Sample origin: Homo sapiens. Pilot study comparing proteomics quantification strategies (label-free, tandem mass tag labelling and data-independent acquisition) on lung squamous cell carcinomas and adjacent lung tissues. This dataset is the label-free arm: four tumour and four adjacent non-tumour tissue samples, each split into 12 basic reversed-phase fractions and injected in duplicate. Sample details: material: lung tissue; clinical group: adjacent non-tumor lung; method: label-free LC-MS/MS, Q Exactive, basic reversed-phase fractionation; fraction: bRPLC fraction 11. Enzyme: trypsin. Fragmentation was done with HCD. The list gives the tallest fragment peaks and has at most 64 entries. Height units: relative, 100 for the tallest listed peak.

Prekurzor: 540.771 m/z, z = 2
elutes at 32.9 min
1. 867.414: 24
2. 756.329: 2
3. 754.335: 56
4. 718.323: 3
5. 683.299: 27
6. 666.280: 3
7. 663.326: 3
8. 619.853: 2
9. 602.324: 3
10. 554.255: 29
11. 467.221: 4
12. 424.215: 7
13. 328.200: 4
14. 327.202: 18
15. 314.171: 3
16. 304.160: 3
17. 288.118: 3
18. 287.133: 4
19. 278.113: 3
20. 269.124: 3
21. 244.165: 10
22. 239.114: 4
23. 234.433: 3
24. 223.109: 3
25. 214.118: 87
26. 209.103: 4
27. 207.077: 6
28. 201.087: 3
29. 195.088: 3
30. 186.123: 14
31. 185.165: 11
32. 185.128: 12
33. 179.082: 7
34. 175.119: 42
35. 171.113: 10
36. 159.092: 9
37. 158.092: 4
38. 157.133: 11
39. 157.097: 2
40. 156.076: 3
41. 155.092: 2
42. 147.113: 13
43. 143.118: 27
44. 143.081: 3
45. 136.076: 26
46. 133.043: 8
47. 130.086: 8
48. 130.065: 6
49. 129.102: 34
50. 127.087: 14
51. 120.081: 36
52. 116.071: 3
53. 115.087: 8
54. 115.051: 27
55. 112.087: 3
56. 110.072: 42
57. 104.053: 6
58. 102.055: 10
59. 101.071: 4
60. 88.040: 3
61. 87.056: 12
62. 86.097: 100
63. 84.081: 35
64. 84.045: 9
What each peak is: 84.045: imm. E-H2O, 86.097: imm. L/I, 87.056: a1, 102.055: imm. E, 112.087: imm. R-NH3, 115.051: b1, 136.076: imm. Y, 157.133: int. LA-CO, 158.092: y1-NH3, 175.119: y1, 185.128: int. LA, 186.123: a2, 201.087: int. AE, 214.118: b2, 287.133: y2-NH3, 288.118: int. AES, 304.160: y2, 314.171: int. LAE, 327.202: b3, 467.221: y3, 554.255: y4, 683.299: y5, 754.335: y6, 867.414: y7
First choice: [Carbamyl]-AVLAESYER, probability 99%
Modified residues: carbamylation on the N-terminus
Share of listed intensity explained: 60%
Bonds covered: 8 of 8
From protein: Cytoplasmic aconitate hydratase (ACO1, P21399)
Residues: 794-802
Protein's organism: Homo sapiens